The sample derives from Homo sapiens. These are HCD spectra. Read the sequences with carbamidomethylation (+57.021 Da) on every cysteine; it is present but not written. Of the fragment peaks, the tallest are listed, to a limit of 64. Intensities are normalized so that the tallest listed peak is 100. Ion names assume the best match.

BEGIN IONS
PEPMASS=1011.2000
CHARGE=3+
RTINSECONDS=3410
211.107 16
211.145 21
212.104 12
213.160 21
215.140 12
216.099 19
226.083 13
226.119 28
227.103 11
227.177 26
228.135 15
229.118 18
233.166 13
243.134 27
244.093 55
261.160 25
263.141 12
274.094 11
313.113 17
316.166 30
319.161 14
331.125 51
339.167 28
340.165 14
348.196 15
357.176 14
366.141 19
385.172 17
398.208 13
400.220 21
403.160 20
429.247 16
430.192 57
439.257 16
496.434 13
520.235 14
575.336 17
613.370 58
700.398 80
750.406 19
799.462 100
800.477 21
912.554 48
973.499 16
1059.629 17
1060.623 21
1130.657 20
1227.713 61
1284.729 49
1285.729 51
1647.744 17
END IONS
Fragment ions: y_5 = 613.37; y_6 +S = 700.40; y_7 +V = 799.46; y_8 +L = 912.55; y_9 +F = 1059.63; y_10 +A = 1130.66; y_11 +P = 1227.71; y_12 +G = 1284.73; b_4 = 430.19; y_3-NH3 = 400.22; internal-GPA = 226.12; internal-SDQ-H2O = 313.11; internal-PAF = 316.17; internal-SDQ = 331.13; internal-TWD = 403.16; internal-PAFL = 429.25; internal-PVLE = 439.26; y_9 isotope = 1060.62; y_12 isotope = 1285.73
Sequence: VSDQVTWDIDSQFLLGPAFLVSPVLER - 90%
PTMs: none
Molecular formula: C140H215N33O42
Error: +2.6 ppm
Matched intensity: 57%
Bonds covered: 9 of 26
Protein's organism: Homo sapiens
Precursor neutral mass: 3030.578 Da
Residues whose order the peaks leave open: V1-Q4, V5-L15, P23-R27